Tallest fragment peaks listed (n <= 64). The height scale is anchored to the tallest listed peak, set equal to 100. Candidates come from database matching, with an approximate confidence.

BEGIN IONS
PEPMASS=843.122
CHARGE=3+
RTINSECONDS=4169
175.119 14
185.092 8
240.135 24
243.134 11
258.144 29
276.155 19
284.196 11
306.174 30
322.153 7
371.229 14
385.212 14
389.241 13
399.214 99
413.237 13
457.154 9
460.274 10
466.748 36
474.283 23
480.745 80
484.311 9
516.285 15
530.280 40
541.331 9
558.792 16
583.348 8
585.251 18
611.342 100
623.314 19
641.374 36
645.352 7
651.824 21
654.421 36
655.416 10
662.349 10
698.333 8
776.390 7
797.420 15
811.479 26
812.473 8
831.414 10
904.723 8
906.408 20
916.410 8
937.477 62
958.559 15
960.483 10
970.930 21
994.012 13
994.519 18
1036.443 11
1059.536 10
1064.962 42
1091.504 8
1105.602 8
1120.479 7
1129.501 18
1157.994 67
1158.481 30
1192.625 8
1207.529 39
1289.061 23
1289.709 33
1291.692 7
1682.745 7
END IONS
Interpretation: AVIEKIPEDDKPSFFGLPANIAR
Probability correct: 99%
Modified residues: none
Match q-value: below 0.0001
Protein: Cytoplasmic dynein 2 heavy chain 1 (DYNC2H1, Q8NCM8)
Location: 3982-4004
Measured neutral mass: 2526.344 Da
Stretches of unproven order: A1-I3, P7-K11, G16-L17, P18-A22
Marked peaks:
175.12 y1
641.37 y6
811.48 y8
958.56 y9
1105.60 y10
1192.63 y11
1289.71 y12
645.35 y12 2+
937.48 y17 2+
994.01 y18 2+
284.20 b3
413.24 b4
541.33 b5
654.42 b6
371.23 internal IEK
457.15 internal PEDD
484.31 internal IEKI
585.25 internal PEDDK
994.52 y18 2+ isotope

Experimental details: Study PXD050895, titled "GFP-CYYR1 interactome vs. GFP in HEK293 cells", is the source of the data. The sample originates from Homo sapiens. Conditions of this sample: strain: HEK293; material: cell lysate; extract: GFP-Trap affinity pull-down. Peptides were generated by digestion with trypsin. Recorded with HCD fragmentation (instrument: Q Exactive HF-X).